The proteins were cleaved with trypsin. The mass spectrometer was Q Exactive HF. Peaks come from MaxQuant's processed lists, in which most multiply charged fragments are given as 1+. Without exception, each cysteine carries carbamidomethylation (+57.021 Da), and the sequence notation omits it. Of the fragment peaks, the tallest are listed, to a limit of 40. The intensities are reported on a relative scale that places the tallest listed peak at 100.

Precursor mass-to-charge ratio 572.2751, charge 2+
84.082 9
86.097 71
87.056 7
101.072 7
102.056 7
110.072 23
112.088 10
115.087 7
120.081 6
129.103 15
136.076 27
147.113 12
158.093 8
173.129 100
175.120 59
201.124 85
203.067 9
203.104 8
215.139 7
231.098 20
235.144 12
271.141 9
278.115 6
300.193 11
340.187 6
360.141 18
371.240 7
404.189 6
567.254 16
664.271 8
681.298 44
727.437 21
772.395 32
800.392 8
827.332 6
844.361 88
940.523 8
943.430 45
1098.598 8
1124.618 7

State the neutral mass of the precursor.
From (m/z − 1.00728) × 2 we get 1142.536 Da.

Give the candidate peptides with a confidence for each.
SLVYNYNDR (99%)

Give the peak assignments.
ion	m/z
L/I immonium	86.097
N immonium	87.056
R-NH3 immonium	112.088
Y immonium	136.076
y1-NH3+	158.093
a2+	173.129
y1+	175.120
b2+	201.124
int. YN	278.115
b3+	300.193
y3+	404.189
y4+	567.254
y5-NH3+	664.271
y5+	681.298
y6-NH3+	827.332
y6+	844.361
y7+	943.430

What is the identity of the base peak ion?
m/z 173.129 = a2+; the first 2 residues (SL), charge 1+, minus CO.

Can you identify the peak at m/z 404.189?
For m/z 404.189, the assignment is y3+: the last 3 residues (NDR), charge 1+.